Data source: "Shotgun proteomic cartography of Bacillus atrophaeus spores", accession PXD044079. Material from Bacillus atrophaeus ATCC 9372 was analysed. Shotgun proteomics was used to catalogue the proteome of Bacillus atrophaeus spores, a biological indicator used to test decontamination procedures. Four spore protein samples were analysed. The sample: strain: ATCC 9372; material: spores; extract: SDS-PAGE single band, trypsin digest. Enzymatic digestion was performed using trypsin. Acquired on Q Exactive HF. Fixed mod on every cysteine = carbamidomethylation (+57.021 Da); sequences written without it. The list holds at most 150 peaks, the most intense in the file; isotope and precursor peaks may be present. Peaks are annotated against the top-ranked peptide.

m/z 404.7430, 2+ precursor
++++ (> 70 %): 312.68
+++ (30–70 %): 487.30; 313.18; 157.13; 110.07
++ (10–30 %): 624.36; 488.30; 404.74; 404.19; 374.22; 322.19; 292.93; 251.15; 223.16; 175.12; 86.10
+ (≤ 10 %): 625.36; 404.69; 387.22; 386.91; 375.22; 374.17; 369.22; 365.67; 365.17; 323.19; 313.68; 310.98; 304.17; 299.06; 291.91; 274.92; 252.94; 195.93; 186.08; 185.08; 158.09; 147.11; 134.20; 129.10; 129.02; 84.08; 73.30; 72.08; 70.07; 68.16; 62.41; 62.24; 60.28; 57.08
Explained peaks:
86.10 L/I immonium
110.07 H immonium
157.13 a2
158.09 y1-NH3
175.12 y1
223.16 internal-LH-CO
251.15 internal-LH
304.17 b3-H2O
312.68 y5++
313.18 y5++ M+1
313.68 y5++ M+2
322.19 b3
323.19 b3 M+1
369.22 y6++
374.22 y3
375.22 y3 M+1
404.74 precursor++
487.30 y4
488.30 y4 M+1
624.36 y5
625.36 y5 M+1
Candidate: ALHIQAR - very high
PTMs: none
Precursor mass error: -0.1 ppm
Share of listed intensity explained: 75%
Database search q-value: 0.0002
Protein match: FMN dependent NADH:quinone oxidoreductase (azoR, A0ABM5M1B0)
Protein's organism: Bacillus atrophaeus
Precursor neutral mass: 807.471 Da
Residues the ladder does not order: Q5-A6